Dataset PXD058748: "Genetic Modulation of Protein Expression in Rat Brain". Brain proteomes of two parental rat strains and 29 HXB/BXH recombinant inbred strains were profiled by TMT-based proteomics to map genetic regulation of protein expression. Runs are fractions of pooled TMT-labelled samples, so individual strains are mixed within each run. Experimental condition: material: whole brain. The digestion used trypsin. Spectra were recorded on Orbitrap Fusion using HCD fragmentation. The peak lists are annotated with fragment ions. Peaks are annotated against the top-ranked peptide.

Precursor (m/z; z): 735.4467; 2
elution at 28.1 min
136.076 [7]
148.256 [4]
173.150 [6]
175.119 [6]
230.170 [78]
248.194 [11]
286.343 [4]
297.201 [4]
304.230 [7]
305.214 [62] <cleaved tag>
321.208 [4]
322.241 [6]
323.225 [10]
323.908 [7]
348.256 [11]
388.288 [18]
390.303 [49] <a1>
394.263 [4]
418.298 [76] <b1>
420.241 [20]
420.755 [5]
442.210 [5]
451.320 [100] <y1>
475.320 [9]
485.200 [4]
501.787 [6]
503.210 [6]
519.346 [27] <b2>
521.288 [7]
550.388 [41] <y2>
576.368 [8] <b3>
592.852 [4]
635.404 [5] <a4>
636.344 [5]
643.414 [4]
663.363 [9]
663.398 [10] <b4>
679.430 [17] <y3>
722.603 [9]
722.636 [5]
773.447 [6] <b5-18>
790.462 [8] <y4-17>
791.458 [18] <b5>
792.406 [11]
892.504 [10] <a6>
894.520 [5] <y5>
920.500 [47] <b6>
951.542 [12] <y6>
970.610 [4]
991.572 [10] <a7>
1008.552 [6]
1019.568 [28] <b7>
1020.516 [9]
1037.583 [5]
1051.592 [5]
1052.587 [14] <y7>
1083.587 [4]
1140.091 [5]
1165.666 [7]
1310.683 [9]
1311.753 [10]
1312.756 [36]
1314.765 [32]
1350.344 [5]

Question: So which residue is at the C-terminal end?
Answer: K (lysine).

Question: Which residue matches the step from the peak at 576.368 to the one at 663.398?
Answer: They sit 87.030 apart, and that matches serine (S) (residue mass 87.032).

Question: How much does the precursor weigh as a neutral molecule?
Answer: By the relation M = (m/z − 1.00728) × 2, M is 1468.879 Da.

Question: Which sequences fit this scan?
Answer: (+304.21)-LTGSQEVK(+304.21), probability 0.99
Looks chimeric with: (+304.21)-DTAAELDK(+304.21)/2 at m/z 735.92, with b2 521.288, b4 663.363, b5 792.406, b7 1020.516, y7 1051.592